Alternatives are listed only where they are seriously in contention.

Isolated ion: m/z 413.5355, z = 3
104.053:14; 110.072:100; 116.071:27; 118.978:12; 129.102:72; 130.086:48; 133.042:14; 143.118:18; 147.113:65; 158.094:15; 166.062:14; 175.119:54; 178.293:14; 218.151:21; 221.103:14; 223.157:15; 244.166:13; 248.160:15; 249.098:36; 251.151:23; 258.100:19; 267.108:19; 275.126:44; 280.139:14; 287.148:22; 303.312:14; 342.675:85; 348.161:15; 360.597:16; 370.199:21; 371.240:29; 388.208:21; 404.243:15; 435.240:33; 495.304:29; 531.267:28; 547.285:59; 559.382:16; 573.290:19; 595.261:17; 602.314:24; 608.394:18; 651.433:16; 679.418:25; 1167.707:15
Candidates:
1. HHIANAC[+57.0215]LM[+15.9949]R, 0.99
Mass error: +3.1 ppm | Bonds covered: 6 of 9 | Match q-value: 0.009 | Observed mass: 1237.585 Da | Order not shown by the fragments: A4-N5, L8-M9
Annotation:
- immonium H, 110.072
- y1, 175.119
- b2, 275.126
- y3, 435.240
- y3-64, 371.240
- b5(2+), 287.148
- b3-18, 370.199
- b3, 388.208
- b5, 573.290
- y4, 595.261
- y1-17, 158.094
- immonium M, 104.053
- immonium C(cam), 133.042

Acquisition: The proteins had been digested by trypsin. Spectra were acquired by HCD fragmentation.